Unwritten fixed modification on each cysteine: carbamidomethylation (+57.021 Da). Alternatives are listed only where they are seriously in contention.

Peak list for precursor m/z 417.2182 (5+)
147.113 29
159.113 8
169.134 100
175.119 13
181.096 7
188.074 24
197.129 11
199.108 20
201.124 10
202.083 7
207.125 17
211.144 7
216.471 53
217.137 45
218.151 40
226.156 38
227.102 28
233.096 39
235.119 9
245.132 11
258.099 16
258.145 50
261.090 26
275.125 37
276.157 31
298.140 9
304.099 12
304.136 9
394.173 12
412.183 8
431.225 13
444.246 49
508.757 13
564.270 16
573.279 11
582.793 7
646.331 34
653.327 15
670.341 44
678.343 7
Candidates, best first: {"HHHQLPHNSVPKPEPEAK": "fairly confident"}
PTMs: none; Formula: C92H140N30O26; Calculated monoisotopic mass: 2081.0555 Da; Bond coverage: 7 of 17; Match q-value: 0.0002; Protein: Pleckstrin homology domain containing A6 (PLEKHA6, A0A3Q1M501); Location: 294-311; Order not shown by the fragments: Q4-L5, P6-K12, P13-E14, P15-E16
Fragment annotation: 444.246 y4, 670.341 y6, 218.151 y2, 275.125 b2, 147.113 y1, 653.327 b5, 394.173 b3-H2O, 201.124 y2-NH3, 298.140 internal PEA, 412.183 b3, 678.343 internal PKPEPE

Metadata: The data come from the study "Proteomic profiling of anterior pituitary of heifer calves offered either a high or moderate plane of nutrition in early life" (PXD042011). Sample origin: Bos taurus. The sample: material: anterior pituitary; time: 21 weeks of age. The digesting enzyme was trypsin. Run on Q Exactive HF, fragmented with HCD.